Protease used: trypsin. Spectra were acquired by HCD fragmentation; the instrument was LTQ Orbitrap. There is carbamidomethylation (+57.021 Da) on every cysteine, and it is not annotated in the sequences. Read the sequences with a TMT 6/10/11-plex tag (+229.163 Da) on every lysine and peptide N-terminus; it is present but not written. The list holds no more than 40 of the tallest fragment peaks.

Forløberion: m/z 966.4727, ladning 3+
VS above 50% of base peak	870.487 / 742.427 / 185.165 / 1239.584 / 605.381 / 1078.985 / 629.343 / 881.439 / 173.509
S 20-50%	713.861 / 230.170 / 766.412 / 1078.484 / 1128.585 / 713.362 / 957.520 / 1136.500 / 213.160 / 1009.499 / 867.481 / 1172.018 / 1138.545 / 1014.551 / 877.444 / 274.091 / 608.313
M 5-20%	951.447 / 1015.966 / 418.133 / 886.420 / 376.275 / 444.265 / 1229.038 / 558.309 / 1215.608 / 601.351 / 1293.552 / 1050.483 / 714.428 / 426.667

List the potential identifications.
VDNALQSGNSQESVTEQDSKDST, very strong, 99%

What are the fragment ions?
230.170: intact tag
444.265: b2
558.309: b3
601.351: a4
629.343: b4
742.427: b5
766.412: y5
870.487: b6
881.439: y6
957.520: b7
1009.499: y7
1014.551: b8
1078.484: y18(2+)
1078.985: y18(2+) 13C
1128.585: b9
1138.545: y8
1215.608: b10
1239.584: y9

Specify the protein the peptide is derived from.
Immunoglobulin kappa constant (IGKC, P01834), residues 43 to 65 (other genes whose proteins hold it: 1).

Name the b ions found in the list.
b2, b3, b4, b5, b6, b7, b8, b9 and b10.